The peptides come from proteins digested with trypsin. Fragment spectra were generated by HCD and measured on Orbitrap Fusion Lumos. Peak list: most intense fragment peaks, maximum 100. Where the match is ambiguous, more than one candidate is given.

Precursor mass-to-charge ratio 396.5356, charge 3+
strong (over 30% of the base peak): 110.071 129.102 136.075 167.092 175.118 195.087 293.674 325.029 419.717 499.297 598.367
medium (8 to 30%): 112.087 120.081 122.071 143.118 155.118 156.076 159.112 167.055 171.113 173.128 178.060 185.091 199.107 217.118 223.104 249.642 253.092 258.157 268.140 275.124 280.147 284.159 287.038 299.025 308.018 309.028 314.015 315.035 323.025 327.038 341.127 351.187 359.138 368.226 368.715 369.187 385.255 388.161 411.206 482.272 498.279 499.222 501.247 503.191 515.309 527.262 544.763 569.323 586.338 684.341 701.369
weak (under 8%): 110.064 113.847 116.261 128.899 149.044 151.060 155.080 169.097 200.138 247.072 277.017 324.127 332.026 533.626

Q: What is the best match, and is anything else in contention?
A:
* VSYHDAPSRR: 99%

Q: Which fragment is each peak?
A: 110.071 (imm H), 112.087 (imm R-NH3), 136.075 (imm Y), 159.112 (a2), 169.097 (b2-H2O), 175.118 (y1), 249.642 (y4-NH3^2), 258.157 (y4^2), 280.147 (y7^3), 293.674 (y5^2), 324.127 (int(HDA)), 351.187 (y6^2), 388.161 (int(SYH)), 411.206 (y7-NH3^2), 419.717 (y7^2), 498.279 (y4-NH3), 501.247 (y8^2), 503.191 (int(SYHD)), 544.763 (y9^2), 586.338 (y5), 684.341 (y6-NH3), 701.369 (y6)